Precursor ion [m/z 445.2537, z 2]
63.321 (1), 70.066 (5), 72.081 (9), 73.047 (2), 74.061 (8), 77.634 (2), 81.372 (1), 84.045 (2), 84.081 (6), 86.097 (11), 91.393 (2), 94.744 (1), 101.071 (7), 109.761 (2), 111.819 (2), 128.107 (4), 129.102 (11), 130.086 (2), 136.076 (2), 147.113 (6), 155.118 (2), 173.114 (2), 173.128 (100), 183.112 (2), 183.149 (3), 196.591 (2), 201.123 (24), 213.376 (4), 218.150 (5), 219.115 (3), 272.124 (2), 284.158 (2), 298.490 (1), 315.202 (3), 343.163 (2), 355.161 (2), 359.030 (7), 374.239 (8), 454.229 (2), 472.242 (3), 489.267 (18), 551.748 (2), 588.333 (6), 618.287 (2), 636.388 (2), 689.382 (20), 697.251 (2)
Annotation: y1 +K at 147.113 | y2 +A at 218.150 | y4 +GV at 374.239 | y5 +N(deam) at 489.267 | y6 +V at 588.333 | y7 +T at 689.382 | b2 +TV at 201.123 | y1-18 at 129.102 | y1-17 at 130.086 | y5-17 at 472.242 | b2-18 at 183.112 | b3-18 at 284.158 | a1 at 74.061 | a2 at 173.128 | int(VN(deam)G) at 272.124 | int(N(deam)GVA) at 343.163 | imm. V at 72.081 | imm. K-17 at 84.081
Interpretation: TVTVN(deam)GVAK, probability 0.99
Modified residues: deamidation on N5 | Precursor error: +1.3 ppm | Explained intensity: 75%

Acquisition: Derived from Maribacter sp. MAR_2009_72. The sample: strain: MAR_2009_72 (DSM 29384); material: cells; medium: HaHa_100V with 0.3 g/L casamino acids; treatment: galactose; dose: 2 g/L; time: harvest at OD600 0.25. For digestion, trypsin was used. Instrument: Q Exactive HF, HCD.